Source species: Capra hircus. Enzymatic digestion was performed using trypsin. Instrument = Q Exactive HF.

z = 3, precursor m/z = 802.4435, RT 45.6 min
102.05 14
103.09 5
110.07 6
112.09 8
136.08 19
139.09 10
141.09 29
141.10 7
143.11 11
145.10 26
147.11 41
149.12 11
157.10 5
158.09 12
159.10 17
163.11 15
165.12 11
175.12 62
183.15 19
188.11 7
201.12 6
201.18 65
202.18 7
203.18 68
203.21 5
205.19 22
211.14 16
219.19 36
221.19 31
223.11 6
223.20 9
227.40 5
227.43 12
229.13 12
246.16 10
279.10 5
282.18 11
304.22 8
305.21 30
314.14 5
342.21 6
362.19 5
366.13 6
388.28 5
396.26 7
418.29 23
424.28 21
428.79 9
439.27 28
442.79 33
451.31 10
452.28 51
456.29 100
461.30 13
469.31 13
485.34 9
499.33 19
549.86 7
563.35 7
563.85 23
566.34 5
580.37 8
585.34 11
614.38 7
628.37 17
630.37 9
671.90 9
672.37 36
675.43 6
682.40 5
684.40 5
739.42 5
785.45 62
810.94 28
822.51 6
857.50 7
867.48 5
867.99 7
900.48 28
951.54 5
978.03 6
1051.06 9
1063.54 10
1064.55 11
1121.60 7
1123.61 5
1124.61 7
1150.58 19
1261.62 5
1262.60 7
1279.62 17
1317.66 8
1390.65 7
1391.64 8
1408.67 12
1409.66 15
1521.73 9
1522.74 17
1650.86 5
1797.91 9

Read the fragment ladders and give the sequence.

For the precursor at m/z 802.4435 in charge state 3+, the neutral mass is 2404.309 Da.

y ladder from the C-terminus, baseline water + proton = 19.018:
y1 175.12: +156.10 = R
y2 246.16: +71.04 = A
y4 456.29: +210.13 = a gap that may be L/I + P (this step gives no order)
y5 585.34: +129.05 = E
y6 672.37: +87.03 = S
y7 785.45: +113.08 = L/I
y8 900.48: +115.03 = D
y9 1063.54: +163.06 = Y
y10 1150.58: +87.04 = S
y11 1279.62: +129.04 = E
y12 1408.67: +129.05 = E
From the final y ion to the full peptide (MH+): 996.65 = a gap of unknown composition

That gives [996.65]EESYDLSE[210.13]AR; these steps do not settle the rest. Each L may be isoleucine.

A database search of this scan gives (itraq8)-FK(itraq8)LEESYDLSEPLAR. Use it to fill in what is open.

(itraq8)-FK(itraq8)L weighs 996.658, for the gap of 996.65.
PL weighs 210.137, for the gap of 210.13.
Whole peptide: calculated 2404.310 Da, measured 2404.309.

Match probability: 0.99
Fragment matches: 175.12 y1; 246.16 y2; 456.29 y4; 585.34 y5; 672.37 y6; 785.45 y7; 900.48 y8; 1063.54 y9; 1150.58 y10; 1279.62 y11; 1408.67 y12; 1521.73 y13; 452.28 b1; 442.79 b2++; 499.33 b3++; 563.85 b4++; 628.37 b5++; 671.90 b6++; 810.94 b8++; 867.48 b9++; 158.09 y1-NH3; 229.13 y2-NH3; 342.21 y3-NH3; 439.27 y4-NH3; 1261.62 y11-H2O; 1262.60 y11-NH3; 1390.65 y12-H2O; 1391.64 y12-NH3; 424.28 a1; 183.15 int(PL-CO); 201.12 int(LS); 211.14 int(PL); 279.10 int(YD); 282.18 int(PLA); 314.14 int(SEP); 366.13 int(SYD); 675.43 int(K(itraq8)LE); 102.05 E immonium; 112.09 R-NH3 immonium; 136.08 Y immonium; 867.99 b9++ M+1; 1064.55 y9 M+1